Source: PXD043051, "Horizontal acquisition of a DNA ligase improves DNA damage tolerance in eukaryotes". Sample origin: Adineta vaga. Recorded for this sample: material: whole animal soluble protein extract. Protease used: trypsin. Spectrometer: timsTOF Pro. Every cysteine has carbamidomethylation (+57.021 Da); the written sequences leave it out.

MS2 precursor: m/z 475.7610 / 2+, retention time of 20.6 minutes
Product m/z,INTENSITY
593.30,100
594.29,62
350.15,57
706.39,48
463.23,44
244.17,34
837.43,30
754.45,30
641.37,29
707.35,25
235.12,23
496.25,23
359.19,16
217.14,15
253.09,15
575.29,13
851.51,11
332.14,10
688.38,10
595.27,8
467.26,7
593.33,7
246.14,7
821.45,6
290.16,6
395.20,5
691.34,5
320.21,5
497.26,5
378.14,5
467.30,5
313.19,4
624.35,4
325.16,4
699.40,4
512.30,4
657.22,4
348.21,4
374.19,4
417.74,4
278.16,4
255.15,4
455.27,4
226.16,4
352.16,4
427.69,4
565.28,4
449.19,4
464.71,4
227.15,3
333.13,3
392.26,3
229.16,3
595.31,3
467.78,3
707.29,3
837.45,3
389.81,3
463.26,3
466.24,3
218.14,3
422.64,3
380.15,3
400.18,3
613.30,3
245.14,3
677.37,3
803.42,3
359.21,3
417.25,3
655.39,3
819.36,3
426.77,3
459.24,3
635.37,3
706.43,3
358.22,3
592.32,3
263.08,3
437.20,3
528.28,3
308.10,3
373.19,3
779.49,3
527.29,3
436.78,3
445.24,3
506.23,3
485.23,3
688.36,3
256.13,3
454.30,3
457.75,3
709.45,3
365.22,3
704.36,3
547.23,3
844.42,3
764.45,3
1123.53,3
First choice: IMLPHDPK (prob. 99%)
PTMs: none; Precursor mass error: +2.0 ppm; Explained intensity: 48%; Cleavages seen: 6 of 7; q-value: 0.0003; Stretches of unproven order: P7-K8
Fragment ions: 244.17 y2, 359.19 y3, 496.25 y4, 593.30 y5, 706.39 y6, 837.43 y7, 358.22 b3, 455.27 b4, 592.32 b5, 707.35 b6, 226.16 y2-18, 575.29 y5-18, 688.38 y6-18, 217.14 a2, 350.15 int. PHD, 463.23 int. LPHD